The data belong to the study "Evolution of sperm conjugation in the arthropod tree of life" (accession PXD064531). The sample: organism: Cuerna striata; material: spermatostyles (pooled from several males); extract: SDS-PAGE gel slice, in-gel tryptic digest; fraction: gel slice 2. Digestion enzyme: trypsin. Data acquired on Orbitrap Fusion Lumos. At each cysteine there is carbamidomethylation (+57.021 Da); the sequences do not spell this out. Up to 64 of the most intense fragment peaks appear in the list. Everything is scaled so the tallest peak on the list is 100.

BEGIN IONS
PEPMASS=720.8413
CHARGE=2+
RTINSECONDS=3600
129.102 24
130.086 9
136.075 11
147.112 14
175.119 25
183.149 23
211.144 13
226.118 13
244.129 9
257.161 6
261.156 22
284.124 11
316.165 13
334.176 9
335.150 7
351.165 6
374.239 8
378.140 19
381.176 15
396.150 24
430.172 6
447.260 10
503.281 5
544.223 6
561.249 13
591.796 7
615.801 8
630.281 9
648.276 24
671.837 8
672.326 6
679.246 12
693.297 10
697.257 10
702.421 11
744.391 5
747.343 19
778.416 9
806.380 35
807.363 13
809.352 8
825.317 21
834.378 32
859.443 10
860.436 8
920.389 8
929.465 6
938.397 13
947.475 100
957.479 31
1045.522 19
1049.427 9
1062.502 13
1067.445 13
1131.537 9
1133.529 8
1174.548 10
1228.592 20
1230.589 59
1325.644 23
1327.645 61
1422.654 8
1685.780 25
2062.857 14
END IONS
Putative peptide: EEHWDQIELNK (high)
Elemental formula: C63H93N17O22; Explained intensity: 25%; Cleavages seen: 9 of 10; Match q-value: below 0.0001; Order not fixed by the main ion series: none
Marked peaks:
129.10: y1-H2O+
130.09: y1-NH3+
147.11: y1+
244.13: y2-NH3+
261.16: y2+
374.24: y3+
378.14: b3-H2O+
396.15: b3+
430.17: internal WDQ
503.28: y4+
591.80: y9++
679.25: b5-H2O+
697.26: b5+
825.32: b6+
859.44: y7+
920.39: b7-H2O+
938.40: b7+
1045.52: y8+
1049.43: b8-H2O+
1067.45: b8+
Probably co-isolated: LPPADPTSEISGTR (2+), giving y1+ 175.12, b2+ 211.14, y9+ 947.48, y10+ 1062.50, y12+ 1230.59, y13+ 1327.65